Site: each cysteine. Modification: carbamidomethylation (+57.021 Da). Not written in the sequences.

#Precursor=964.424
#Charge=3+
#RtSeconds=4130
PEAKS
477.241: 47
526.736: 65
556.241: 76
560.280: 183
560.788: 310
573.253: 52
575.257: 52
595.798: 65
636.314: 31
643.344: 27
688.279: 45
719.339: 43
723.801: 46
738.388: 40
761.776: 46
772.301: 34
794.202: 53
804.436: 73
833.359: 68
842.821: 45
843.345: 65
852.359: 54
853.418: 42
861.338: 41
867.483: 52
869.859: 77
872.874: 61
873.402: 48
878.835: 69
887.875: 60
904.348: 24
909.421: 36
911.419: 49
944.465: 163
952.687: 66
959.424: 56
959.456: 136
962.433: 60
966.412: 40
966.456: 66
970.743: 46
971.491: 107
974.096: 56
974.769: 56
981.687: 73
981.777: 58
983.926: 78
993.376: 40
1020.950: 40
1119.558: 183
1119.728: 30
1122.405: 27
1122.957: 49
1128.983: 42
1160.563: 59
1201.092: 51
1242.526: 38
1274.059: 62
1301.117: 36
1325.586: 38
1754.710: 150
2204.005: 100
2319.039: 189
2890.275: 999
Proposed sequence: ENTDIDTDNYDKNYAPIGDTFWQR, 90%
Bonds covered: 8 of 23 | Protein: TonB-dependent receptor (Fjoh_4726, A5FAN6) | Protein positions: 395-418 | Organism: Flavobacterium johnsoniae | Neutral mass: 2890.250 Da
Peak labels:
mz,ion
636.314,y(4)
909.421,y(7) +GDT
1119.558,y(9) +PI
560.280,y(9)++
595.798,y(10)++ +A
2204.005,y(18)
2319.039,y(19) +D
1274.059,y(21)++ +DI
573.253,b(5)
688.279,b(6) +D
904.348,b(8) +TD
772.301,b(7)-NH3
842.821,b(14)-NH3++
1754.710,b(15)-H2O

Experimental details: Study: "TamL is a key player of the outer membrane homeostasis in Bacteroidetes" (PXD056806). Species sampled: Flavobacterium johnsoniae. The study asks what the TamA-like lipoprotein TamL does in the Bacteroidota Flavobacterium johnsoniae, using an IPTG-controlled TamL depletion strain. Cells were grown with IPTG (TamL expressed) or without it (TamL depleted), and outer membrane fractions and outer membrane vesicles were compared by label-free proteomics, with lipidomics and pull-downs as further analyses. The sample: medium: CYE medium. The peptides result from digestion with trypsin. Run on timsTOF Pro.